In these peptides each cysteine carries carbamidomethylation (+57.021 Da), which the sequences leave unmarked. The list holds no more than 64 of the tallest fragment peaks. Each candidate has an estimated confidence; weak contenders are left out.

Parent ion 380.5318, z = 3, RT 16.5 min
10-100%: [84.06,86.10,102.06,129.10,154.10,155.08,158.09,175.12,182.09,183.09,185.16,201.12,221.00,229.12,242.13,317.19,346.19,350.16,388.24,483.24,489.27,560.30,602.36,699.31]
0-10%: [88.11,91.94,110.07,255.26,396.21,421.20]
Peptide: VIDISEHNGR (prob. 90%)
Molecular formula: C47H78N16O17
Mass error: +0.4 ppm
Explained intensity: 57%
Bonds covered: 4 of 9
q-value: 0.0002
Protein: Lysozyme (lytC, A0A0H2XFA2)
Residues: 293-302
Organism: Streptococcus pneumoniae
Order not fixed by the main ion series: V1-I4, S5-E6, N8-G9
Fragment annotation:
imm L/I: 86.10
internal IS: 201.12
y(1): 175.12
y(6): 699.31
a(2): 185.16
y(4): 483.24
y(4)²⁺: 242.13
imm E: 102.06
y(6)²⁺: 350.16
y(3): 346.19
y(1)-NH3: 158.09
imm H: 110.07

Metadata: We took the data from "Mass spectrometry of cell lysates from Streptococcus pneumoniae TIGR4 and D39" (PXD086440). Organisms in this study: Streptococcus pneumoniae TIGR4 and Streptococcus pneumoniae D39. Experimental condition: strain: TIGR4; genotype: wild type; material: cell lysate; extract: size-exclusion fractions 4-5, >10 kDa, SDS-PAGE band. The protease used was trypsin. Instrument for these spectra: Q Exactive HF.